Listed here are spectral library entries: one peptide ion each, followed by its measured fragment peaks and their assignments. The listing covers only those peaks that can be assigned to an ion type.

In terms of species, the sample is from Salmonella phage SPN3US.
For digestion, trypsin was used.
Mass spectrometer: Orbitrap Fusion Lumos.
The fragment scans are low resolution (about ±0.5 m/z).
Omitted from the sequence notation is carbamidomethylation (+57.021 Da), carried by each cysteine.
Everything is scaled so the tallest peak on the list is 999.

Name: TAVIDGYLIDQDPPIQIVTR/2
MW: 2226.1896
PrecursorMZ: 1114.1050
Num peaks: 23
136.15 69 Imm-Y
173.10 216 b2
175.10 152 y1
244.17 68 a3
272.21 156 b3
276.19 73 y2
357.18 85 y3-H2O or a4
367.23 71 b4-H2O
375.26 98 y3
385.21 70 b4
488.24 97 y4
500.32 83 b5
539.22 86 b6-H2O
557.19 88 b6
616.34 87 y5
702.39 91 b7-H2O
720.39 114 b7
805.43 82 a8
906.47 69 y8-NH3
923.51 999 y8
924.57 158 y8 iso1
1038.54 71 y9
1166.63 65 y10
P(correct): 0.99

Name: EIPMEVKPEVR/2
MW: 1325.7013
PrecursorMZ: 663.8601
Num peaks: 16
157.07 153 y1-H2O
175.14 408 y1
215.12 430 a2
243.19 94 b2
274.19 266 y2
494.29 235 y8²⁺
500.26 379 y4
542.78 999 y9²⁺
628.35 308 y5
629.26 93 y5 iso1
727.37 266 y6
827.40 177 b7
856.40 354 y7
896.42 106 a8
987.44 165 y8
1084.48 370 y9
P(correct): 0.99

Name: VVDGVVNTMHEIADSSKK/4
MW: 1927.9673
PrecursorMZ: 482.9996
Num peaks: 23
110.18 130 Imm-H
129.16 538 y1-H2O
147.15 174 y1
171.21 999 a2
199.17 339 b2
275.22 80 y2
343.22 76 a4
353.18 90 b4-H2O
362.23 106 y3
371.21 168 b4
449.26 231 y4
507.82 288 y9²⁺
564.32 114 y5
573.34 163 y10²⁺
623.92 240 y11²⁺
635.28 171 y6
666.33 73 b7-NH3
680.94 604 y12²⁺
730.50 887 y13²⁺
748.37 127 y7
808.32 76 y15²⁺
877.42 167 y8
1014.44 187 y9
P(correct): 0.99

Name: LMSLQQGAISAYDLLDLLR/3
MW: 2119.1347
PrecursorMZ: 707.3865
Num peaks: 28
136.08 999 Imm-Y
157.03 134 y1-H2O
175.12 320 y1
201.10 261 y3²⁺
217.19 347 a2
245.17 217 b2
288.19 253 y2
314.17 148 b3-H2O
401.24 518 y3
417.19 185 a4
427.17 149 b4-H2O
506.31 143 b10-H2O²⁺
515.36 134 b10²⁺
516.28 916 y4
629.37 996 y5
701.33 130 b6
742.41 714 y6
743.28 131 y6 iso1
758.21 272 b7
759.31 148 b7 iso1
811.36 247 b8-H2O
829.42 352 b8
857.46 998 y7
942.38 280 b9
1020.45 757 y8
1021.41 142 y8 iso1
1091.53 241 y9
1178.49 305 y10
P(correct): 0.99

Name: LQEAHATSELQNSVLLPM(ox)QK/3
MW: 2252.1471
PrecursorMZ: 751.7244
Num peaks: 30
110.04 75 Imm-H
147.16 71 y1
242.24 196 b2
258.10 68 y2-NH3
275.18 139 y2
422.27 84 y3
484.35 91 b9²⁺
502.35 78 y4-NH3
519.29 999 y4
520.25 204 y4 iso1
540.95 99 b10²⁺
551.40 76 a5
579.27 102 b5
632.38 263 y5
650.41 125 b6
696.59 179 b13-H2O²⁺
705.36 78 b13²⁺
734.46 72 b7-NH3
742.91 158 y13-H2O²⁺
745.42 361 y6
746.48 138 y6 iso1
838.52 67 b8
844.52 83 y7
931.59 160 y8
949.56 95 b9-H2O
967.43 322 b9
968.53 124 b9 iso1
1045.62 122 y9
1080.61 142 b10
1081.59 83 b10 iso1
P(correct): 0.99